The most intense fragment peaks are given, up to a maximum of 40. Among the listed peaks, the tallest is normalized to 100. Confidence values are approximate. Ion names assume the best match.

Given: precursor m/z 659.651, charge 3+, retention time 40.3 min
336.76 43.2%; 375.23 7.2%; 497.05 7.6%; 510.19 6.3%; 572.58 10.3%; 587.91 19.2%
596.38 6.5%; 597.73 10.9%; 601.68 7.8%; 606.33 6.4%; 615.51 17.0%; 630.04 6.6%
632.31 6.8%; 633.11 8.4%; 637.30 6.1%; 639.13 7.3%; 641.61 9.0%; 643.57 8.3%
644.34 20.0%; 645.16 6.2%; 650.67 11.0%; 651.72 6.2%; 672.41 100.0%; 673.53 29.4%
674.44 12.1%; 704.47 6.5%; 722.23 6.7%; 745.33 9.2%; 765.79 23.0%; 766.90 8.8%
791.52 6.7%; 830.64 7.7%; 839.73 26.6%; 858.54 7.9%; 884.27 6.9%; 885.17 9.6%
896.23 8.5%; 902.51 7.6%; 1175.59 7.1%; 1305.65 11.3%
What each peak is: 336.76 (y6++) | 375.23 (y3+) | 572.58 (y11-H2O++ or y11-NH3++) | 587.91 (b12++) | 597.73 (y17+++) | 615.51 (y18-H2O+++) | 644.34 (b13-H2O++) | 672.41 (y6+) | 673.53 (y6+ isotope) | 839.73 (y16++) | 896.23 (y17++) | 1305.65 (b13+)
Match: DAIMSLKGDADGMPTVAER
Certainty: good, 90%
Also possible: none
Mods: none | Elemental formula: C81H137N23O30S2 | Monoisotopic mass: 1975.9343 Da | Explained intensity: 57% | Cleavages seen: 5 of 18 | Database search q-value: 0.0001 | Protein: Mitochondrial carrier protein, putative (Tb10.389.0690, Q388W2) | Residues the ladder does not order: D1-A2, M4-G12, P14-V16, A17-R19

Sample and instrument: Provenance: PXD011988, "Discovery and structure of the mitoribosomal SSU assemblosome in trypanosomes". The sample was sourced from Trypanosoma brucei brucei TREU927. The protease used was trypsin. MS used: LTQ Orbitrap Elite. Fragment tolerance: 0.5 m/z.